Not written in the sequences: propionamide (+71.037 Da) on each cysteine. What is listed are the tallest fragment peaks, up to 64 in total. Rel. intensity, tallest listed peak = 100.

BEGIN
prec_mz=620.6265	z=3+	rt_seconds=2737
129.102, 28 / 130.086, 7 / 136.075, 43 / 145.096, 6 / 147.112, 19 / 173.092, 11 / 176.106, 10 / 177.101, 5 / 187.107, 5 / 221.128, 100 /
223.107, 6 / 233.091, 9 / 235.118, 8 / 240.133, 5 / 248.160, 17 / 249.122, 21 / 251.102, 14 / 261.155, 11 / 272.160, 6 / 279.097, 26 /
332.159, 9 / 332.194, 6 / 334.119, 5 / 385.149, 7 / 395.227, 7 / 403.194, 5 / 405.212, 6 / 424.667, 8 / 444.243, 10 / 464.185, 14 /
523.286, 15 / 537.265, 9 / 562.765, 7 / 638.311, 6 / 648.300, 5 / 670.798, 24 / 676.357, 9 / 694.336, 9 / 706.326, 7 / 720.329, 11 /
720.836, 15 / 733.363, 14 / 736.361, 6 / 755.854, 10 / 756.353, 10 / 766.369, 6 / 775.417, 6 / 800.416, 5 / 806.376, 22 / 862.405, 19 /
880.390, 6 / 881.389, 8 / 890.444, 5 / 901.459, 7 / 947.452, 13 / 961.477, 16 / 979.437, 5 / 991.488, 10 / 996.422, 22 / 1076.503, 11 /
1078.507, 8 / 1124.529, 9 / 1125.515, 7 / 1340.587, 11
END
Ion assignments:
- 147.112: y1
- 248.160: y2
- 395.227: y3
- 523.286: y5
- 638.311: y6
- 766.369: y7
- 881.389: y8
- 996.422: y9
- 562.765: y10(2+)
- 1340.587: y12
- 670.798: y12(2+)
- 720.329: y13(2+)
- 755.854: y14(2+)
- 806.376: y15(2+)
- 249.122: b2
- 129.102: y1-18
- 130.086: y1-17
- 332.159: b3-18
- 403.194: b4-18
- 221.128: a2
- 145.096: internal TA-28
- 173.092: internal TA
- 187.107: internal VS
- 272.160: internal TAV
- 444.243: internal VSEK
- 720.836: y13(2+) iso1
- 756.353: y14(2+) iso1
Ranking:
#1 TFTAVSEKDDQDGAFTK, probability 99%
Chemical formula: C80H122N20O31; Calculated mass: 1858.8585 Da; Share of listed intensity explained: 53%; Backbone bonds with an ion: 13 of 16; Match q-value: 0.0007; From protein: Bleomycin hydrolase (BLMH, Q13867); Residues: 375-391; Taxon: Homo sapiens; Residues the ladder does not order: T1-F2, S6-E7, G13-A14

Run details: Material from Homo sapiens was analysed. Protease for the digest: trypsin. Precursors were fragmented using HCD; instrument: Q Exactive HF.